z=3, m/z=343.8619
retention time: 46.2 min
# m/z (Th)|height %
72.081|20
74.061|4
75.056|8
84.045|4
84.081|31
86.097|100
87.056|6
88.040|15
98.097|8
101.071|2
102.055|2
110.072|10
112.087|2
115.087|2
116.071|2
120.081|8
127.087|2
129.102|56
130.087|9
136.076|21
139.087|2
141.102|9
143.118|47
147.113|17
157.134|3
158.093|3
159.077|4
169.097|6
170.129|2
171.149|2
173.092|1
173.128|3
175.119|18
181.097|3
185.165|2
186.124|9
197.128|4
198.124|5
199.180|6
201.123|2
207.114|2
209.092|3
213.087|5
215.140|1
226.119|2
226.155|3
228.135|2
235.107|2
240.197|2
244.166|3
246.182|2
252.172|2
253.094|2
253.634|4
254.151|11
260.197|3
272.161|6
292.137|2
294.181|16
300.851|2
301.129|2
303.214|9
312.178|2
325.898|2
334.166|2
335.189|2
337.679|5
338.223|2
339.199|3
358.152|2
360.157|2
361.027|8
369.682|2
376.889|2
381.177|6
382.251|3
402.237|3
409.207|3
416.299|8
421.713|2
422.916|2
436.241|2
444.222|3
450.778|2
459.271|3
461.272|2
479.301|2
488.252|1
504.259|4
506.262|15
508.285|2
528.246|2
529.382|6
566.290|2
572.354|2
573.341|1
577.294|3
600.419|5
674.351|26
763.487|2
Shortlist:
1) (+57.02)-IGKPAPDFK: 0.70
2) other: 0.30
Neutral mass: 1028.564 Da
Matched peaks: 147.113 y1+, 74.061 y1++, 294.181 y2+, 409.207 y3+, 506.262 y4+, 253.634 y4++, 577.294 y5+, 674.351 y6+, 337.679 y6++, 228.135 b2+, 129.102 y1-H2O+, 130.087 y1-NH3+, 488.252 y4-H2O+, 338.223 b3-H2O+, 254.151 b5-NH3++, 143.118 a1+, 141.102 int. PA-CO, 169.097 int. PA, 186.124 int. GK, 213.087 int. PD, 226.155 int. KP, 360.157 int. PDF, 381.177 int. PAPD, 528.246 int. PAPDF, 84.081 immonium K-NH3, 86.097 immonium L/I, 88.040 immonium D, 120.081 immonium F

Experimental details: Origin (species): Homo sapiens. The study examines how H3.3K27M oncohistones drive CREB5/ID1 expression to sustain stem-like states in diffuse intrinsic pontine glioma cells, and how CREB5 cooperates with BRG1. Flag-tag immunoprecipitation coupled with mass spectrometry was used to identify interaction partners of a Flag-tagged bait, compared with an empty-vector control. The digestion used trypsin. The instrument in this experiment was Q Exactive HF; ions were fragmented by HCD.